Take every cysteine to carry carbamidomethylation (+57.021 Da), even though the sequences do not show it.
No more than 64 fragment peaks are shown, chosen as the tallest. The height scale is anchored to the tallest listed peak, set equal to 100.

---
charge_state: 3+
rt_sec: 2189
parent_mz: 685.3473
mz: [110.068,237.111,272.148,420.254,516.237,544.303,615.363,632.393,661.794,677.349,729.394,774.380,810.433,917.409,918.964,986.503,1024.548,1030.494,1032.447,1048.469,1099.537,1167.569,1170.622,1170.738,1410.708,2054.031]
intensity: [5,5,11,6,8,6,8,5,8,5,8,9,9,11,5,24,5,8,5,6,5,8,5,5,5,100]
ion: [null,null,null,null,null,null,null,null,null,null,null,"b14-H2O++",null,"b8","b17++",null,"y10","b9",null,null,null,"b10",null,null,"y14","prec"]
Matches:
- RDPFQESGLHLSPTAAEAK | 0.90
Formula: C89H140N26O30
Theoretical neutral mass: 2053.0229 Da
Matched intensity: 52%
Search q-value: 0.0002
Organism: Mus musculus
Observed mass: 2053.020 Da
Order not shown by the fragments: R1-Q5, E6-G8, L11-E17, A18-K19

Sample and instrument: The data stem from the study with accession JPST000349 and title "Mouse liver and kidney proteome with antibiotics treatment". The sample analysed here came from Mus musculus. Sample conditions: material: kidney. Proteins were subjected to digestion with trypsin. What were the spectra measured on? TripleTOF 5600.